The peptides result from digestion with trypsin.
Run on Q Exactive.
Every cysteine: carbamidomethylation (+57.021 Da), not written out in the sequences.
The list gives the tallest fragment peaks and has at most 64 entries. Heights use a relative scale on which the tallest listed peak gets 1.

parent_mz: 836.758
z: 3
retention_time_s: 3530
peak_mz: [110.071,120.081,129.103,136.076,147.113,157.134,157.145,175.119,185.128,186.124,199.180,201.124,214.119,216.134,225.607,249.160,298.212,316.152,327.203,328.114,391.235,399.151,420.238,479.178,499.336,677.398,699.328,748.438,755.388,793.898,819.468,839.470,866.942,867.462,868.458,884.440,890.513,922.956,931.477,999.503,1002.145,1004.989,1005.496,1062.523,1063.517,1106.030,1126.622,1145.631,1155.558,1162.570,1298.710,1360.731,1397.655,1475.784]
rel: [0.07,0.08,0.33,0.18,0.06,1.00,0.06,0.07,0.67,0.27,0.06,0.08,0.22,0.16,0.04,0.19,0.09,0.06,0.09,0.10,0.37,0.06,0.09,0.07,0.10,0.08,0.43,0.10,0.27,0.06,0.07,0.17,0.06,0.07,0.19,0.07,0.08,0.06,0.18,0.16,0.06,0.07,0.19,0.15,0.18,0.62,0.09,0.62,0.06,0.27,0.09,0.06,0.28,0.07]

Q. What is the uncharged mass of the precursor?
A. The calculation (m/z − 1.00728) × 3 returns 2507.252 Da.

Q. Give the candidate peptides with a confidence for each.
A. AIISDFEEQDSKPSAAAAASKPFK
Confidence in the match: confident, 99%

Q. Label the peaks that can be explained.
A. 120.081 = F immonium, 129.103 = y1-H2O, 147.113 = y1, 157.134 = a2, 185.128 = b2, 201.124 = internal IS, 214.119 = internal AAA, 216.134 = internal SK, 298.212 = b3, 316.152 = internal ISD, 391.235 = y3, 479.178 = internal SDFE, 677.398 = y6, 748.438 = y7, 793.898 = y16-NH3^2, 819.468 = y8, 866.942 = y17^2, 890.513 = y9, 922.956 = y18-NH3^2, 931.477 = y18^2, 1004.989 = y19^2, 1062.523 = y20^2, 1106.030 = y21^2, 1145.631 = y12, 1162.570 = y22^2, 1475.784 = y15

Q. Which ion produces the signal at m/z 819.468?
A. That peak, m/z 819.468, is y8: the last 8 residues (AAASKPFK), charge 1+.

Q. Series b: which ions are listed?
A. b2 and b3.